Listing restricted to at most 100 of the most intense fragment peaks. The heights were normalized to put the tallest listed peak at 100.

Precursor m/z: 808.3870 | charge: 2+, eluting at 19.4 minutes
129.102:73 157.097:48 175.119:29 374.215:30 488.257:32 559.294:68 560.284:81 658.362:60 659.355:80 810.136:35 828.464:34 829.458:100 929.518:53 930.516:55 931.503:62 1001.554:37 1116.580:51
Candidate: GVGN(deam)GNDATGLVAN(deam)AQR 80%; or GVGNGN(deam)DATGLVAN(deam)AQR 10%; or GVGN(deam)GNDATGLVANAQ(deam)R 5%
Too few site-determining ions to place the modification firmly.
Fragment annotation, taking the likeliest candidate: 829.458: y8 | 560.284: y5 | 659.355: y6 | 129.102: a2 | 930.516: y9 | 1116.580: y11 | 157.097: b2 | 1001.554: y10 | 374.215: y3 | 175.119: y1

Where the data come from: Recorded for this sample: material: biological traces on historical clothing; extract: SDS-PAGE single band, trypsin digest. Enzymatic digestion was performed using trypsin. Run on Orbitrap Astral.